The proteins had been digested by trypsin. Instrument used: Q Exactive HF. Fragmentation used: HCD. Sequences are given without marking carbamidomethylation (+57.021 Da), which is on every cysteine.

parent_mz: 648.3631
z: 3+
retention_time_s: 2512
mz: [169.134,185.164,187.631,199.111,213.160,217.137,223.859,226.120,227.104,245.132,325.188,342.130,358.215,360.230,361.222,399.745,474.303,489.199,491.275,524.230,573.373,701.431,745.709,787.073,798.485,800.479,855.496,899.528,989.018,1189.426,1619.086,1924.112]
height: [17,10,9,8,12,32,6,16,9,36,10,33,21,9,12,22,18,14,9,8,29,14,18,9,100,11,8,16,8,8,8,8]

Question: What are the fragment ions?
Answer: y3 at 361.222; y4 at 474.303; y5 at 573.373; y6 at 701.431; y7 at 798.485; y7^2+ at 399.745; y8 at 899.528; b2 at 245.132; b3 at 358.215; a2 at 217.137; internal LV-CO at 185.164; internal LV at 213.160; internal PQ at 226.120; internal PE at 227.104; internal PQV at 325.188; internal PED at 342.130; internal LVF at 360.230; internal FPED at 489.199

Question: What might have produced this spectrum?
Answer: IMLVFPEDVTPQVLVSR 0.99

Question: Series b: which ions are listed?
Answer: b2 and b3.